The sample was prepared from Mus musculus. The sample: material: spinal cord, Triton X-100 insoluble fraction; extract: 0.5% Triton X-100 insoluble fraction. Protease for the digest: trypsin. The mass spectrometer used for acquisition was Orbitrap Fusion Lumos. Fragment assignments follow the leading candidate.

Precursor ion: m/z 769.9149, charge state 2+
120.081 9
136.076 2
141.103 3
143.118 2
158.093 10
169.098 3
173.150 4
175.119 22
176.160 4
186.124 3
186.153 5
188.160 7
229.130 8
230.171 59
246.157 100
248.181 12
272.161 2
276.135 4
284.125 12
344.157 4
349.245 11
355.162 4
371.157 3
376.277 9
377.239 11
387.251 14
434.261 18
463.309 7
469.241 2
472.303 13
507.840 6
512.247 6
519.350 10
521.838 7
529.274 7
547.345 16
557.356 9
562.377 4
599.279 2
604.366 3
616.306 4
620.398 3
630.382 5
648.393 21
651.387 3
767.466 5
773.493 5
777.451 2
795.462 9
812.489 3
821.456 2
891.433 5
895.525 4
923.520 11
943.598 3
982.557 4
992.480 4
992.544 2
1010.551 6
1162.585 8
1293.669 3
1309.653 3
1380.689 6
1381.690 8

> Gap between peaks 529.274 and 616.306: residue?
A difference of 87.032 is observed; it matches serine (S), residue mass 87.032.

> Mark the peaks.
175.12 → y1 +R
246.16 → y2 +A
529.27 → y5 +PAD
616.31 → y6 +S
891.43 → y8 +FQ
992.48 → y9 +T
1162.59 → y11 +GL
377.24 → b1 +(+229.16)-F
434.26 → b2 +G
547.35 → b3 +L
648.39 → b4 +T
795.46 → b5 +F
923.52 → b6 +Q
1010.55 → b7 +S
1293.67 → b10 +PAD
158.09 → y1-17
229.13 → y2-17
344.16 → y3-17
512.25 → y5-17
599.28 → y6-17
630.38 → b4-18
777.45 → b5-18
992.54 → b7-18
349.25 → a1
519.35 → a3
620.40 → a4
767.47 → a5
895.53 → a6
982.56 → a7
141.10 → internal-PA-28
169.10 → internal-PA
272.16 → internal-GLT
276.14 → internal-FQ
284.13 → internal-PAD
355.16 → internal-PADA
371.16 → internal-SPAD
120.08 → imm F
230.17 → intact tag

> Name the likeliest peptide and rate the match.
{"(+229.16)-FGLTFQSPADAR": "very strong"}
Looks chimeric with: (+229.16)-K(+229.16)ADIGVAMGIAGSDVSK(+229.16), charge 3, m/z 769.45; its peaks: y1 376.28, y2 463.31, y3 562.38, b3 773.49, y6 821.46, b5 943.60